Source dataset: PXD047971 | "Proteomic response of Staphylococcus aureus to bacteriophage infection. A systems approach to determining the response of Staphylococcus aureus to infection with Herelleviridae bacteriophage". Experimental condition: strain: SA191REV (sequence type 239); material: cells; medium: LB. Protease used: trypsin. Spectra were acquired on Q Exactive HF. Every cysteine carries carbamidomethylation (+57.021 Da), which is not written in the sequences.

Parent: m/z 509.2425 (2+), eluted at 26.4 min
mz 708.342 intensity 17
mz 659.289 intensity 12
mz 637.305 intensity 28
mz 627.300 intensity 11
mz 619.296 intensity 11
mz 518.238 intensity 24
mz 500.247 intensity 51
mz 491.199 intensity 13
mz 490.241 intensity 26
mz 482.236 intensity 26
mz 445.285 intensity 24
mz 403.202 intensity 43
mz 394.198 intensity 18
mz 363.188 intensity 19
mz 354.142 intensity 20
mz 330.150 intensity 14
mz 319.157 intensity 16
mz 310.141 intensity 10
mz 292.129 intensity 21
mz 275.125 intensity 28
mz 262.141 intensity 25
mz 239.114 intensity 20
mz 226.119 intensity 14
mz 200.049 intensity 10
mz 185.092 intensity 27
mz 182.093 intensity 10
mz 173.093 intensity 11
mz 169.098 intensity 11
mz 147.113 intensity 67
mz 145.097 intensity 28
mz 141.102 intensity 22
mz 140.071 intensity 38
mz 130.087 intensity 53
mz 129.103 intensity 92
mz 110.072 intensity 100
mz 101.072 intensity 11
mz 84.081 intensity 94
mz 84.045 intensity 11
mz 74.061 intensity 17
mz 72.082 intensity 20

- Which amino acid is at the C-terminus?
  Lysine, symbol K.

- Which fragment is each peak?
  * 74.061 = imm. T
* 84.045 = a1
* 84.081 = imm. K-NH3
* 101.072 = imm. Q
* 110.072 = imm. H
* 129.103 = y1-H2O
* 130.087 = y1-NH3
* 141.102 = internal PA-CO
* 147.113 = y1
* 169.098 = internal PA
* 185.092 = a2
* 239.114 = internal HT
* 262.141 = y2
* 275.125 = internal HH
* 292.129 = b3-H2O
* 310.141 = b3
* 319.157 = y5^2+
* 354.142 = internal HTD
* 363.188 = y3
* 394.198 = y7-H2O^2+
* 403.202 = y7^2+
* 482.236 = y4-H2O
* 490.241 = a5
* 491.199 = internal HHTD
* 500.247 = y4
* 518.238 = b5
* 619.296 = y5-H2O
* 637.305 = y5
* 659.289 = internal PAHHTD
* 708.342 = y6

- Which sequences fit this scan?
  #1 [Gln->pyro-Glu]-QTPAHHTDK (confidence 99%)

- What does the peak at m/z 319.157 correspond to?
  The peak at m/z 319.157 is y5^2+: the last 5 residues (HHTDK), charge 2+.

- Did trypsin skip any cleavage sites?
  No, none.